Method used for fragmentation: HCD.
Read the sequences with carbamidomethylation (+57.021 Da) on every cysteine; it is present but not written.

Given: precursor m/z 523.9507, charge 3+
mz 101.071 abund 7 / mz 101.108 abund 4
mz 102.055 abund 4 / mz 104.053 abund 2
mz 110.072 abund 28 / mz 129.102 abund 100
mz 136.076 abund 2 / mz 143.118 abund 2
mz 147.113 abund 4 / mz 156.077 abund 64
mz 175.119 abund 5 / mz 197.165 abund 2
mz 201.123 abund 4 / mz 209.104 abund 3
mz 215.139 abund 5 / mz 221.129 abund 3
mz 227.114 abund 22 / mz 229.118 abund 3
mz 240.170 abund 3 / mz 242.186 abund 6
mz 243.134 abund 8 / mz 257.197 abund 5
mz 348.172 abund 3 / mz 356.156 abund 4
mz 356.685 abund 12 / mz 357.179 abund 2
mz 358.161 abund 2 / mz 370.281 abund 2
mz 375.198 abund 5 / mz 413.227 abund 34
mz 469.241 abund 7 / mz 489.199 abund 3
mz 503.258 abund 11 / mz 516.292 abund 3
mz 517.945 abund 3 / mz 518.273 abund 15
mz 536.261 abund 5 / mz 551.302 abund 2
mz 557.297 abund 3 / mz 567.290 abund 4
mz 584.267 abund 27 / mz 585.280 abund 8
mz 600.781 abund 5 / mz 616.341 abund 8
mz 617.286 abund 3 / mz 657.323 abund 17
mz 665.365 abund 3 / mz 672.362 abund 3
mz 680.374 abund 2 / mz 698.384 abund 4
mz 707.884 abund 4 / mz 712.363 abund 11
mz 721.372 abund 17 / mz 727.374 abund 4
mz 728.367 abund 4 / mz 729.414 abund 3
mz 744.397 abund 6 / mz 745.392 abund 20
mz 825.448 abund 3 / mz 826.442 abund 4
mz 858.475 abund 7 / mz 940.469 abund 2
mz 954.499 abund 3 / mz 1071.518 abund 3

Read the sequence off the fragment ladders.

At charge 3+, a precursor m/z of 523.9507 gives a neutral mass of 1568.830 Da.

y ladder as read from the C-terminus, with water plus a proton (19.018) as the base:
y1 156.077: +137.059 = H
y2 227.114: +71.037 = A
y3 356.156: +129.042 = E
y4 469.241: +113.085 = L/I
y5 584.267: +115.026 = D
y6 712.363: +128.096 = K
y7 825.448: +113.085 = L/I
y8 940.469: +115.021 = D
y9 1071.518: +131.049 = M
Spacing between the final y ion and MH+: 498.32 = an unread stretch

b ladder as read from the N-terminus, with a proton (1.007) as the base:
b2 257.197: +256.190 = a mass that would fit K + K
b3 370.281: +113.084 = L/I
b(n) 745.392: +375.111 = an unread stretch
b(n) 858.475: +113.083 = L/I

From b 370.281, y 1071.518 and the neutral mass: 129.05 = E

Combined: (256.190 Da)LEMDLKDLEAH. These steps give only the mass of each gap. L stands for leucine or isoleucine, which have the same mass.

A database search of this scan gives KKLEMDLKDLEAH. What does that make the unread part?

KK weighs 256.190, for the gap of 256.190.
Peptide mass: 1568.823 Da (calculated).

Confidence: high, 99%
Marked peaks:
101.108  a1
102.055  Imm-E
104.053  Imm-M
110.072  Imm-H
129.102  b2^2
156.077  y1
201.123  internal DL-CO
209.104  y2-H2O
215.139  internal LE-CO
227.114  y2
229.118  internal DL
240.170  b2-NH3
242.186  internal KL
243.134  internal LE
257.197  b2
348.172  y6-NH3^2
356.156  y3
356.685  y6^2
358.161  internal DLE
370.281  b3
413.227  y7^2
469.241  y4
489.199  internal LEMD
517.945  p-H2O^3
518.273  p-NH3^3
536.261  y9^2
551.302  b9^2
584.267  y5
600.781  y10^2
657.323  y11^2
672.362  b11^2
707.884  b12^2
712.363  y6
721.372  y12^2
727.374  b6-H2O
728.367  b6-NH3
745.392  b6
825.448  y7
858.475  b7
940.469  y8
1071.518  y9